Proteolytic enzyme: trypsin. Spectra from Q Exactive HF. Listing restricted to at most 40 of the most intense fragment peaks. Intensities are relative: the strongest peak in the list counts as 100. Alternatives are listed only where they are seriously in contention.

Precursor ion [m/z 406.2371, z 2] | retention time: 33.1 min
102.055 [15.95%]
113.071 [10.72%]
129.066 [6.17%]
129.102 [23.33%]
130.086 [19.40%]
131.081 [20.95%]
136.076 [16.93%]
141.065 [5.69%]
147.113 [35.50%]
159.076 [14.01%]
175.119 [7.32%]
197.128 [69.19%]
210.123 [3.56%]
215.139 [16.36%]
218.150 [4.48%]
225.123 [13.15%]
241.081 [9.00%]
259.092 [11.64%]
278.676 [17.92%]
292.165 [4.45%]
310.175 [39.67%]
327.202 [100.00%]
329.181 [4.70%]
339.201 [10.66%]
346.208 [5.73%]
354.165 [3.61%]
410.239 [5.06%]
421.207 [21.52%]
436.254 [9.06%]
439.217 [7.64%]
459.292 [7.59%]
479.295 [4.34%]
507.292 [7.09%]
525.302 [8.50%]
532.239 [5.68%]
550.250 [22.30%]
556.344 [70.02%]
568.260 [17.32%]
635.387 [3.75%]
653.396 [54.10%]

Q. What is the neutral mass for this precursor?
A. Computed: 810.460 Da. Method: (m/z − 1.00728) × 2.

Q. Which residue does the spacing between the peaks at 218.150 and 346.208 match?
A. A gap of 128.058 fits glutamine (Q), residue mass 128.059.

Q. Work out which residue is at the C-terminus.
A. That is lysine (K).

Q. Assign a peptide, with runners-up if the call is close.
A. GTPPLQAK
Conf.: firm, 99%

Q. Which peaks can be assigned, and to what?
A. {"327.202": "y6(2+)", "556.344": "y5", "653.396": "y6", "147.113": "y1", "129.102": "y1-H2O", "131.081": "a2", "130.086": "y1-NH3", "278.676": "y5(2+)", "159.076": "b2", "339.201": "int PLQ", "436.254": "int PPLQ", "459.292": "y4", "507.292": "int PPLQA", "346.208": "y3", "141.065": "b2-H2O", "410.239": "int PLQA", "329.181": "y3-NH3", "218.150": "y2"}

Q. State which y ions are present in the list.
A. y1, y2, y3, y4, y5 and y6.

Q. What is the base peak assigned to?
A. The ion at m/z 327.202 is y6(2+), corresponding to the last 6 residues (PPLQAK), charge 2+.

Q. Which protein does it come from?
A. Protocadherin fat-like protein (M1SUQ8), residues 1176 to 1183; it is shared, with other genes numbering 1.